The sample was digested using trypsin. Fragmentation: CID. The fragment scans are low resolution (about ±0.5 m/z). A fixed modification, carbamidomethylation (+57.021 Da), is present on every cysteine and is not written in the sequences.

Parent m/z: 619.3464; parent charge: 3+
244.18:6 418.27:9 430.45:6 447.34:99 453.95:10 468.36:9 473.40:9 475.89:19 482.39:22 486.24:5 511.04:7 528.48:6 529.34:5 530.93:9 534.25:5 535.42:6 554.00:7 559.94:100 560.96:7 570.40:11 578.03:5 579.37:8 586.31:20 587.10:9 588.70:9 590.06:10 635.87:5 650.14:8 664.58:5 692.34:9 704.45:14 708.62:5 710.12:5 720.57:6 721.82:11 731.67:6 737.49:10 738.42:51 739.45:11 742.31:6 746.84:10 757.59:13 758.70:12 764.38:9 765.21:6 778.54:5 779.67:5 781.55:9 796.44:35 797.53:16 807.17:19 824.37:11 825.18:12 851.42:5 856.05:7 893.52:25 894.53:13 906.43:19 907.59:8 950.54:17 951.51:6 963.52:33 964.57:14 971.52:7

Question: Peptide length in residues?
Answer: Its length is 19 residues.

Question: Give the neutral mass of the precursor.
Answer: The value is 1855.017 Da, the product of (m/z − 1.00728) and 3.

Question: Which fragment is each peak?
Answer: 559.94 y(12)^2, 447.34 y(9)^2, 738.42 b(7), 796.44 y(8), 963.52 b(10), 893.52 y(9), 482.39 b(10)^2, 586.31 y(6), 475.89 y(10)^2, 906.43 b(9), 807.17 b(17)^2, 950.54 y(10), 797.53 y(8) 13C, 964.57 b(10) 13C, 894.53 y(9) 13C, 570.40 b(12)-18^2, 739.45 b(7) 13C, 453.95 b(9)^2, 473.40 b(10)-18^2, 418.27 b(8)^2, 530.93 b(11)^2, 579.37 b(12)^2, 907.59 b(9) 13C, 951.51 y(10) 13C, 244.18 y(2), 742.31 b(16)^2, 664.58 b(14)^2, 635.87 b(13)^2

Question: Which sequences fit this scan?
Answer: VTTHSVLPAGPPLGVGEPK
Confidence: high

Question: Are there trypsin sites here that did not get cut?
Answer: Missed cleavages: none.

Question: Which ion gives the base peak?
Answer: The ion y(12)^2 gives the peak at m/z 559.94; it corresponds to the last 12 residues (PAGPPLGVGEPK), charge 2+.

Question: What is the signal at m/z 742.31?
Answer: m/z 742.31 is labelled b(16)^2, which refers to the first 16 residues (VTTHSVLPAGPPLGVG), charge 2+.